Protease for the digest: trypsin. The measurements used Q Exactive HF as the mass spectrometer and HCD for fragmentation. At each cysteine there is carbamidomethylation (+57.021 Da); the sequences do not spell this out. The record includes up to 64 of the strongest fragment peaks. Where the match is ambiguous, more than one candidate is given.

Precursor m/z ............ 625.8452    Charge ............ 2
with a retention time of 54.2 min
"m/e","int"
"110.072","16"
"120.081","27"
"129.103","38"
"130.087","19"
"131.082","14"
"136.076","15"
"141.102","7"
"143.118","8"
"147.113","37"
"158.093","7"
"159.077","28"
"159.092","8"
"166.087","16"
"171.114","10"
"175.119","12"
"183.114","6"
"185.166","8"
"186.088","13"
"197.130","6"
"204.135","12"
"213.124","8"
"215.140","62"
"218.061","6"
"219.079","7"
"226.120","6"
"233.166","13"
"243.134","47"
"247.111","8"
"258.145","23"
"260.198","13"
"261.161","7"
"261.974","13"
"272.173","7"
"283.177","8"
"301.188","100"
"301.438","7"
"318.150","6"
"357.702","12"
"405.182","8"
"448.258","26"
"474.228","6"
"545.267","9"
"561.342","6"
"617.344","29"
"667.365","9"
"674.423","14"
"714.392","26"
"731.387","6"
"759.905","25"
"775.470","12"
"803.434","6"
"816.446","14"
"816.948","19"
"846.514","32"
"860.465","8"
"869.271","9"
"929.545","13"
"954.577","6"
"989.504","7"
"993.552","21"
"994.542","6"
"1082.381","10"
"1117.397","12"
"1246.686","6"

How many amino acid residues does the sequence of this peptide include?
A total of 12 residues.

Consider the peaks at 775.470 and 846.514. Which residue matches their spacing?
A difference of 71.044 is observed; it matches alanine (A), residue mass 71.037.

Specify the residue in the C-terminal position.
Lysine [K].

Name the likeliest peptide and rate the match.
1. SAVM[Oxidation]ATLLFPGK 99%

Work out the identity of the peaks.
  301.188 y3
  129.103 y1-H2O
  147.113 y1
  846.514 y8
  159.077 b2
  120.081 F immonium
  448.258 y4
  258.145 b3
  993.552 y9
  130.087 y1-NH3
  131.082 a2
  674.423 y6
  929.545 y9-CH4SO
  204.135 y2
  775.470 y7
  283.177 y3-H2O
  405.182 b4
  803.434 b8
  318.150 int. AVM[Oxidation]
  561.342 y5

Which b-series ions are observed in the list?
b2, b3, b4 and b8.